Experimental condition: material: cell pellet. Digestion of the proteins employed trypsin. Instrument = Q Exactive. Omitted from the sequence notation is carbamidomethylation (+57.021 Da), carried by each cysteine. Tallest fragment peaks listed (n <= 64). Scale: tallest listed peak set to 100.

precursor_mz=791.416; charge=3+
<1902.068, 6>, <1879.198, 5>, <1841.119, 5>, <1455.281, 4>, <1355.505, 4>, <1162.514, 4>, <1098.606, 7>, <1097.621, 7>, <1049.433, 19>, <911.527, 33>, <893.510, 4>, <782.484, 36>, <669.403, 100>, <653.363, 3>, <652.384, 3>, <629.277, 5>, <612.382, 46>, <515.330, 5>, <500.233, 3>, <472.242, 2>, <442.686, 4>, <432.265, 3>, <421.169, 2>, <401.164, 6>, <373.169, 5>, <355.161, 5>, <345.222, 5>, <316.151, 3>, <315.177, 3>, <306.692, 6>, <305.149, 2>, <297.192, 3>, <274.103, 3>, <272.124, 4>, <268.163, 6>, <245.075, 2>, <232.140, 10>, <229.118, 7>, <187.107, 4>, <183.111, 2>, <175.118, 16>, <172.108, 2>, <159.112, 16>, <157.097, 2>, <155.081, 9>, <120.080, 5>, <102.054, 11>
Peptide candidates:
  VGDEVEFTGDLLSVELGPGLLGR | 99%
Modified residues: none | Share of listed intensity explained: 87% | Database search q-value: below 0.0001 | Protein match: V-type ATP synthase alpha chain (atpA, A0AA87NS60) | Position in protein: 64-86 | Measured neutral mass: 2371.226 Da
Fragment assignments: y1 (175.118) | y2 (232.140) | y3 (345.222) | y5 (515.330) | y6 (612.382) | y6^2+ (306.692) | y7 (669.403) | y8 (782.484) | y9 (911.527) | y11 (1097.621) | b2 (157.097) | b3 (272.124) | b4 (401.164) | b5 (500.233) | b6 (629.277) | b10 (1049.433) | b11 (1162.514) | y7-17 (652.384) | y9-18 (893.510) | a4 (373.169) | a5 (472.242) | int(GP) (155.081) | int(SV-28) (159.112) | int(SV) (187.107) | int(EV) (229.118) | int(DE) (245.075) | int(LGP) (268.163) | int(TGD) (274.103) | int(SVE) (316.151) | int(FTGD) (421.169) | imm(E) (102.054) | imm(F) (120.080)